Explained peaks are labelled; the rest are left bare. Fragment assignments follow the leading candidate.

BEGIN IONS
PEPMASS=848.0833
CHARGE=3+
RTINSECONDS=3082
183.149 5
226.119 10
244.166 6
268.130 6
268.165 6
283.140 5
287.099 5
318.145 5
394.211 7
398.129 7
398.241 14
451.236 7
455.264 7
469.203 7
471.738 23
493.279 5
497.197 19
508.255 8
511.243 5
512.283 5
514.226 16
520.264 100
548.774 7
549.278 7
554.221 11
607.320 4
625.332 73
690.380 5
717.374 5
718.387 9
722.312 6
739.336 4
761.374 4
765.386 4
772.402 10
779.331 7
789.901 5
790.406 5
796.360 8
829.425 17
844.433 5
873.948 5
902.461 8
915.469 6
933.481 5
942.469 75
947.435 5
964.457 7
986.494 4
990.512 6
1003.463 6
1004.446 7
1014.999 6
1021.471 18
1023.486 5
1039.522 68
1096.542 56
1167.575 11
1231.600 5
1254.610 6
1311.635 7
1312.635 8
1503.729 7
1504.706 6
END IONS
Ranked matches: unassigned

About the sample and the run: The sample: material: bone; organism: Xiphias gladius (swordfish); extract: EDTA-decalcified, heat-gelatinized collagen, trypsin digest. The proteins were cleaved with trypsin. Instrument: Q Exactive (fragmentation by HCD).